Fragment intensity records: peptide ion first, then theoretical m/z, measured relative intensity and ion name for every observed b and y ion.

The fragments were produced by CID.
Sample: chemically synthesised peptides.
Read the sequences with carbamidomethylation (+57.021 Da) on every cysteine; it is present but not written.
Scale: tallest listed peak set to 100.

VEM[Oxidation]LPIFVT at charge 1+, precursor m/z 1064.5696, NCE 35
376.154 1 b3
489.238 3 b4
576.339 20 y5
586.291 3 b5
689.423 4 y6
699.375 10 b6
836.459 3 y7
846.443 28 b7
945.511 100 b8

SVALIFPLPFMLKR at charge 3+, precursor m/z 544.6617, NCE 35
187.108 6 b2
258.145 4 b3
371.229 4 b4
484.313 4 b5
501.302 4 y8++
574.836 14 y9++
631.381 18 b6
687.920 9 y11++
723.439 100 y12++

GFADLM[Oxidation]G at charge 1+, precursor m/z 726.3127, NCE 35
223.075 6 y2
336.159 14 y3
391.161 4 b4
451.186 13 y4
504.245 82 b5
522.223 20 y5
651.281 100 b6
669.291 1 y6

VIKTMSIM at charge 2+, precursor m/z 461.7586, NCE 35
150.058 18 y1
213.160 26 b2
263.142 8 y2
287.175 2 b5++
341.255 3 b3
350.174 6 y3
355.682 3 y6++
387.233 16 b7++
412.224 8 y7++
442.302 5 b4
481.215 3 y4
573.343 8 b5
582.263 9 y5
660.375 9 b6
710.358 100 y6
773.459 45 b7
823.442 5 y7